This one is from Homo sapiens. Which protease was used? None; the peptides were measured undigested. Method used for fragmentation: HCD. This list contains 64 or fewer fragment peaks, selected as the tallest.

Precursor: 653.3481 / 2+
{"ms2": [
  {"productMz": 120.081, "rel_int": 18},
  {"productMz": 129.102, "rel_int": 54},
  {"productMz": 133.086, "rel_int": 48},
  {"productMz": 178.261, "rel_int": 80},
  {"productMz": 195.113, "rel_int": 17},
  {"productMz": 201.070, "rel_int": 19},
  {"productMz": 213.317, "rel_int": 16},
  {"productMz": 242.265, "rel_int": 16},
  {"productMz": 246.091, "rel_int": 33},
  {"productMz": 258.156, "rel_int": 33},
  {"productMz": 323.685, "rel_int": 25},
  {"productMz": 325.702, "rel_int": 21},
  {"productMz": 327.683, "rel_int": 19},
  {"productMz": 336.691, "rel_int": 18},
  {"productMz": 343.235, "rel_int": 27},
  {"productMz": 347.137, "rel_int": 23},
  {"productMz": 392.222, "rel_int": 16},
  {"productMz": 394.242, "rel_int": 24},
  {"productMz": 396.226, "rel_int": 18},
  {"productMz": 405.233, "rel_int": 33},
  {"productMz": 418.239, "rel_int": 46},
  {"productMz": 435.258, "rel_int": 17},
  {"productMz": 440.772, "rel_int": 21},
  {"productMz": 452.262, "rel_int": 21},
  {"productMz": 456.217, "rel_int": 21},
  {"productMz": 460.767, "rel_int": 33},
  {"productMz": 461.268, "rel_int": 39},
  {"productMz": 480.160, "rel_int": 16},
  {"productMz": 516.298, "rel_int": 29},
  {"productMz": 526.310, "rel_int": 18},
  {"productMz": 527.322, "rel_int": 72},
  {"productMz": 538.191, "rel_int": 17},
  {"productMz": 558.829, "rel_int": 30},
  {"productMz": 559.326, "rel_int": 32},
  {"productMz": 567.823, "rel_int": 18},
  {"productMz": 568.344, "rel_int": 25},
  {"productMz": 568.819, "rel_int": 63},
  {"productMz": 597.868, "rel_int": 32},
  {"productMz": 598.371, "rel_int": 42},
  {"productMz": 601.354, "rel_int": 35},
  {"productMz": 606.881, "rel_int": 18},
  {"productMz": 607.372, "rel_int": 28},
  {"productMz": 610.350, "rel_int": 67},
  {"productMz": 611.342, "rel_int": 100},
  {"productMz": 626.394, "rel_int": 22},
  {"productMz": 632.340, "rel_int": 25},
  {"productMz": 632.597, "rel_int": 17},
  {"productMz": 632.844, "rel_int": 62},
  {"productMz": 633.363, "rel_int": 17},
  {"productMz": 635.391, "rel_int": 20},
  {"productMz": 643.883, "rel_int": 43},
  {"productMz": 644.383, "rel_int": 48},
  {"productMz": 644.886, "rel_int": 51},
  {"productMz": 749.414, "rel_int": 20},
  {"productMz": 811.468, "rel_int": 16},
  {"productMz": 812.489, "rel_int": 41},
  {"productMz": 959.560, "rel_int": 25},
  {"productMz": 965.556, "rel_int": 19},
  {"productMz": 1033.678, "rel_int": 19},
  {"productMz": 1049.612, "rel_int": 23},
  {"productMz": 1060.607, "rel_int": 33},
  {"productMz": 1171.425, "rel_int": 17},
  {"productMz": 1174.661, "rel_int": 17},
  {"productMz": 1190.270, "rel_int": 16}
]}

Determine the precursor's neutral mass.
1304.682 Da, found by subtracting 1.00728 from the m/z and multiplying the difference by 2.

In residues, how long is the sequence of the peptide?
Peptide length = 12 residues.

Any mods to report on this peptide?
Nope.

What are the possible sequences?
MNTFSVVPSPKV (99%)

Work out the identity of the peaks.
y5 = 527.322; y8 = 812.489; b2 = 246.091; y10 = 1060.607; y3 = 343.235; y9 = 959.560; b3 = 347.137; y6 = 626.394; immonium F = 120.081; y11 = 1174.661

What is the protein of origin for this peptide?
Tubulin beta-3 chain (TUBB3, Q13509), residues 164 to 175; the same sequence is also encoded elsewhere (other genes: 3).